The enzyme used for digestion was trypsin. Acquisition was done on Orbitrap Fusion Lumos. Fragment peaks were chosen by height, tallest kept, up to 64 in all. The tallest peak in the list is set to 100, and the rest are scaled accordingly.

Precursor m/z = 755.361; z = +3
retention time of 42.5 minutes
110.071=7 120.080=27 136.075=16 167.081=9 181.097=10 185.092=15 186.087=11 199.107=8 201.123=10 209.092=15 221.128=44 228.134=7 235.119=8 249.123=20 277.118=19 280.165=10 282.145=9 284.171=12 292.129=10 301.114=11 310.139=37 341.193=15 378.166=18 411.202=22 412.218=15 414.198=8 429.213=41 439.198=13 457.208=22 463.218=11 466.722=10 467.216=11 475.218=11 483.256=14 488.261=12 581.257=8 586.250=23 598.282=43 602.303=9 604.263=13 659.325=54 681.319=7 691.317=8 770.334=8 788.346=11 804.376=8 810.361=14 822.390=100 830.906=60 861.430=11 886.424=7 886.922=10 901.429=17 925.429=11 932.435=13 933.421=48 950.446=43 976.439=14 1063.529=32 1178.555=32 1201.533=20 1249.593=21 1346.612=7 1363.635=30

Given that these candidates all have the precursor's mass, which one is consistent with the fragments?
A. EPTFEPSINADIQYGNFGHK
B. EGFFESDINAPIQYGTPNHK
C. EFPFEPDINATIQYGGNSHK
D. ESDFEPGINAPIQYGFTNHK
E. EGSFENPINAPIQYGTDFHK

Select A (EPTFEPSINADIQYGNFGHK). b and y ions with a match: 17 for A, 1 for B, 2 for C, 1 for D and 1 for E.

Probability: 99%
Peak annotations: y7 = 822.390 | y15++ = 830.906 | y6 = 659.325 | y8-NH3 = 933.421 | internal-TF-CO = 221.128 | y8 = 950.446 | internal-PSINAD = 598.282 | b3-H2O = 310.139 | y9 = 1063.529 | y10 = 1178.555 | y12 = 1363.635 | imm. F = 120.080 | b5-H2O = 586.250 | b4-H2O = 457.208 | y11 = 1249.593 | internal-TF = 249.123 | b11 = 1201.533 | internal-FE = 277.118 | internal-TFE = 378.166 | b8 = 901.429 | imm. Y = 136.075 | y3 = 341.193 | internal-PS = 185.092 | b2-H2O = 209.092 | internal-PSIN = 412.218 | internal-PSINA = 483.256 | b5 = 604.263 | y2 = 284.171 | y4 = 488.261 | y8-NH3++ = 467.216 | internal-NA = 186.087 | internal-NAD = 301.114 | b4 = 475.218 | b7 = 788.346 | y16-NH3++ = 886.922 | internal-QY = 292.129 | internal-SI = 201.123 | internal-PS-H2O = 167.081 | y5 = 602.303 | a2 = 199.107 | internal-INAD = 414.198 | b7-H2O = 770.334 | y12-NH3 = 1346.612 | imm. H = 110.071 | y16-H2O++ = 886.424 | internal-IN = 228.134